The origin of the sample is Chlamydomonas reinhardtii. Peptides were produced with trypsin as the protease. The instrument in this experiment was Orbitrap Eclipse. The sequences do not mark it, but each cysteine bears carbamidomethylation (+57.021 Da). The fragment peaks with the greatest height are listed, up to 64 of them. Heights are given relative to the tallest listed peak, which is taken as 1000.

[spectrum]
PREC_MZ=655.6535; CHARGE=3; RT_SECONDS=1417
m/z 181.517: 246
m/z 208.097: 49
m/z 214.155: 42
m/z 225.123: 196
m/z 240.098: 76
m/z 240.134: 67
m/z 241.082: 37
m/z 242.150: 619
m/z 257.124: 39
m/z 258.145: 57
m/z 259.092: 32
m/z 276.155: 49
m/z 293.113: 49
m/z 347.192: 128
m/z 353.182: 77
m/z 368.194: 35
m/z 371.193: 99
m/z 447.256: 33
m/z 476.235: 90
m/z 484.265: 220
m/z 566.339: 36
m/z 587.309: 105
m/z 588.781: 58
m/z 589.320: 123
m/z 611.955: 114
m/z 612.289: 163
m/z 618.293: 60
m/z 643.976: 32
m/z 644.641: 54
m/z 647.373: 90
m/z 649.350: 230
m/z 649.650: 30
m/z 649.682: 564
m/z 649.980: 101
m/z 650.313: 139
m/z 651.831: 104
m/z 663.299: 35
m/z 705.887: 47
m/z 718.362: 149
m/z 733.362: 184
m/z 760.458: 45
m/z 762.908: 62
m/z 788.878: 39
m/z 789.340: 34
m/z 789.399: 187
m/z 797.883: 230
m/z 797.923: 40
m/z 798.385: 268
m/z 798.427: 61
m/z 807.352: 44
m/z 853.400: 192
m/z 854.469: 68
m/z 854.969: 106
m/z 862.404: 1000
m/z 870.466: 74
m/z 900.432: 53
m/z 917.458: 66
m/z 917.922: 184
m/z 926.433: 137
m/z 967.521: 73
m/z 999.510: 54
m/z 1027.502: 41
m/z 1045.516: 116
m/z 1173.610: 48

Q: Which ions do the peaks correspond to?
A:
m/z 276.155: y2
m/z 347.192: y3
m/z 476.235: y4
m/z 589.320: y5
m/z 718.362: y6
m/z 789.399: y7
m/z 917.458: y8
m/z 1045.516: y9
m/z 1173.610: y10
m/z 587.309: y10²⁺
m/z 651.831: y11²⁺
m/z 733.362: y12²⁺
m/z 797.883: y13²⁺
m/z 862.404: y14²⁺
m/z 926.433: y15²⁺
m/z 242.150: b2
m/z 371.193: b3
m/z 663.299: b5
m/z 588.781: b9²⁺
m/z 258.145: y2-H2O
m/z 900.432: y8-NH3
m/z 1027.502: y9-H2O
m/z 788.878: y13-H2O²⁺
m/z 853.400: y14-H2O²⁺
m/z 917.922: y15-NH3²⁺
m/z 225.123: b2-NH3
m/z 353.182: b3-H2O
m/z 214.155: a2
m/z 649.650: parent-H2O³⁺
m/z 649.980: parent-NH3³⁺
m/z 241.082: internal EE-H2O
m/z 257.124: internal QQ
m/z 259.092: internal EE
m/z 293.113: internal EY
m/z 650.313: parent-NH3³⁺+i
m/z 798.385: y13²⁺+i

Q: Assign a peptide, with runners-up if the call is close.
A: LQEEYEKQQAELEAEK
P(correct): 99%
Other contenders: n/a